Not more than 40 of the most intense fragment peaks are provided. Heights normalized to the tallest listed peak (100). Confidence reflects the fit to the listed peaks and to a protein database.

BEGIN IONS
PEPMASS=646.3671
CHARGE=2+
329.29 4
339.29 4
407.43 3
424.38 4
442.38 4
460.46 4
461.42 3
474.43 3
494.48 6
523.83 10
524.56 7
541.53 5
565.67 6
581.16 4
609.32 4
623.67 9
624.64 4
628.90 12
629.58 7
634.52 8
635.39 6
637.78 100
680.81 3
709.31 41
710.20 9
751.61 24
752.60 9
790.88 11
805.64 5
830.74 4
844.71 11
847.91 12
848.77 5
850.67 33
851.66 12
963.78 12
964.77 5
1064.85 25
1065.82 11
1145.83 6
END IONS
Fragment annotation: 407.43: y3, 494.48: y4, 623.67: y5, 751.61: y6, 850.67: y7, 963.78: y8, 1064.85: y9, 329.29: b3, 442.38: b4, 541.53: b5, 1145.83: b10, 424.38: b4-H2O, 524.56: b5-NH3, 637.78: parent-H2O++, 624.64: y5 iso1, 752.60: y6 iso1, 851.66: y7 iso1, 964.77: y8 iso1, 1065.82: y9 iso1
Sequence: INTLVQESFIK (99%)
Elemental formula: C59H98N14O18
Calculated mass: 1290.7184 Da
Error: +1.0 ppm
Intensity explained: 62%
Protein match: Amine oxidase domain-containing protein (SELMODRAFT_180688, D8SL13)
Protein positions: 516-526
Protein's organism: Selaginella moellendorffii

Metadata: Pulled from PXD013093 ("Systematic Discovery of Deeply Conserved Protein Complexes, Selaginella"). Sampled organism(s): Selaginella moellendorffii. Conditions of this sample: run type: fraction series; material: green tissue; extract: native protein extract, size exclusion chromatography; fraction: SEC fraction 20. Proteins were digested with trypsin. Measured on Orbitrap Fusion Lumos. The fragment scans are low resolution (about ±0.5 m/z).